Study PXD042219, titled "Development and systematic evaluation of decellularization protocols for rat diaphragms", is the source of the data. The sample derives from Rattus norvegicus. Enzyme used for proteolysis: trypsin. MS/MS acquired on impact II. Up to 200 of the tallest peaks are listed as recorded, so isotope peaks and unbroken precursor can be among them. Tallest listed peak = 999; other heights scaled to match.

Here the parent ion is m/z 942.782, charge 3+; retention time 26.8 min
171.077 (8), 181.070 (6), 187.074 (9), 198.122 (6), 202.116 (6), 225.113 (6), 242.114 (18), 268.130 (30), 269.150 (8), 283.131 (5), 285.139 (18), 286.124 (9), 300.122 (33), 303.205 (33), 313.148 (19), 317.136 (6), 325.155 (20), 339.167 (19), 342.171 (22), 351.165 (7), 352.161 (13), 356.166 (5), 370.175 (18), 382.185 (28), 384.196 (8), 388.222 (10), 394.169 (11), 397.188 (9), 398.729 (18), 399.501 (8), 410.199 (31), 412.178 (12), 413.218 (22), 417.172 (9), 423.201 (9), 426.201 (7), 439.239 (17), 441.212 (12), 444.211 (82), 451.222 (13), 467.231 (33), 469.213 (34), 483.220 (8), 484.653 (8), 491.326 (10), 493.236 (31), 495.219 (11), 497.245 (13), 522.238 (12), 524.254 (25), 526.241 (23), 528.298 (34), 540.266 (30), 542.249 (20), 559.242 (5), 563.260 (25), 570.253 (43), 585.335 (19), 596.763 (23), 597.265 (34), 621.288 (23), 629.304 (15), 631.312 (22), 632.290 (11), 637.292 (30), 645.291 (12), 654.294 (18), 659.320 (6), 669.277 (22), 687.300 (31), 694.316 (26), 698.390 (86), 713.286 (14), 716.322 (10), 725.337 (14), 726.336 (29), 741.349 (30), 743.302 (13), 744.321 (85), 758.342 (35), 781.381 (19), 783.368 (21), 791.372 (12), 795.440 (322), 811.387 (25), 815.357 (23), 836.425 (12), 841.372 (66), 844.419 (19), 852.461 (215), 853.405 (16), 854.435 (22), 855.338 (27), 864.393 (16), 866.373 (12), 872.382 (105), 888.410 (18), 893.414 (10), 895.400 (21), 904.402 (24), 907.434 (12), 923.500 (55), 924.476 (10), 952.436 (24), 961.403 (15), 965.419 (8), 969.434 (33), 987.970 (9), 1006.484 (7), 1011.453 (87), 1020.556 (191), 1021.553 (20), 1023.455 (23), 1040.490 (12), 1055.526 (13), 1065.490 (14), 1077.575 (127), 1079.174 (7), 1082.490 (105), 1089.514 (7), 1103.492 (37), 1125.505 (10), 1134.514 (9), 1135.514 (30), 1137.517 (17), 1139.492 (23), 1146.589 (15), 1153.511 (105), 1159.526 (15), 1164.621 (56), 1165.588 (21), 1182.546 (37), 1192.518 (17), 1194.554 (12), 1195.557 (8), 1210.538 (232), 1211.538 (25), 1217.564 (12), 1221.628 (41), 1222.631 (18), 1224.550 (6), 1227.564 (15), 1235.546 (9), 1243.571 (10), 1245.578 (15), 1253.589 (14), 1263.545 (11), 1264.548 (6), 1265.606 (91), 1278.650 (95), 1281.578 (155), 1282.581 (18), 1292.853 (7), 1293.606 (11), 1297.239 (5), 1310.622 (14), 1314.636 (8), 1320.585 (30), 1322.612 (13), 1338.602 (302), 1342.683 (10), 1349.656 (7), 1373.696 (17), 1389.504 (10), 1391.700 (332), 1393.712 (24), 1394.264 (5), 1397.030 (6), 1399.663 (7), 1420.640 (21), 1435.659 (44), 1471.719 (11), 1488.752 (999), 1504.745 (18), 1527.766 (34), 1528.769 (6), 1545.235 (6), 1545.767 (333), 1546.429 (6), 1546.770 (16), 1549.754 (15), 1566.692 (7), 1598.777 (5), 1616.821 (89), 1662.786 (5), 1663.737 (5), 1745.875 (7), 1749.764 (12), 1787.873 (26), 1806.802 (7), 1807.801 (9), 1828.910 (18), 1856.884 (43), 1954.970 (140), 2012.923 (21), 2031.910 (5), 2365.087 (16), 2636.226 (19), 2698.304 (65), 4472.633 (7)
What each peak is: 303.205 (y3), 585.335 (y6), 698.390 (y7), 795.440 (y8), 852.461 (y9), 923.500 (y10), 1020.556 (y11), 1077.575 (y12), 1164.621 (y13), 1221.628 (y14), 1278.650 (y15), 1391.700 (y16), 1488.752 (y17), 1545.767 (y18), 1616.821 (y19), 844.419 (y20++), 2698.304 (y31), 1349.656 (y31++), 242.114 (b3), 969.434 (b11), 1082.490 (b12), 1139.492 (b13), 570.253 (b13++), 1210.538 (b14), 1281.578 (b15), 1338.602 (b16), 1435.659 (b17), 1749.764 (b21), 1806.802 (b22), 952.436 (b23++), 2031.910 (b25), 1146.589 (y13-H2O), 631.312 (y15-NH3++), 1373.696 (y16-H2O), 1471.719 (y17-NH3), 1527.766 (y18-H2O), 1598.777 (y19-H2O), 1192.518 (b14-H2O), 596.763 (b14-H2O++), 597.265 (b14-NH3++), 1263.545 (b15-H2O), 632.290 (b15-H2O++), 1320.585 (b16-H2O), 866.373 (b21-H2O++), 895.400 (b22-NH3++), 1253.589 (b30-H2O++), 1182.546 (a14), 171.077 (int P(ox)G), 187.074 (int GE), 268.130 (int GPP(ox)), 300.122 (int P(ox)GE), 325.155 (int GPP(ox)G), 339.167 (int AGPP(ox)), 370.175 (int P(ox)GAAG), 426.201 (int P(ox)P(ox)GAA), 444.211 (int EKGE), 467.231 (int P(ox)GAAGP), 483.220 (int P(ox)P(ox)GAAG), 1021.553 (y11 isotope), 1211.538 (b14 isotope), 1222.631 (y14 isotope), 1264.548 (b15-H2O isotope), 1282.581 (b15 isotope), 1528.769 (y18-H2O isotope), 1546.770 (y18 isotope), 1807.801 (b22 isotope)
What it could be:
  GAP(ox)GEKGEGGP(ox)P(ox)GAAGPP(ox)GGSGPAGPP(ox)GPQGVK: 0.50
Measured neutral mass: 2825.324 Da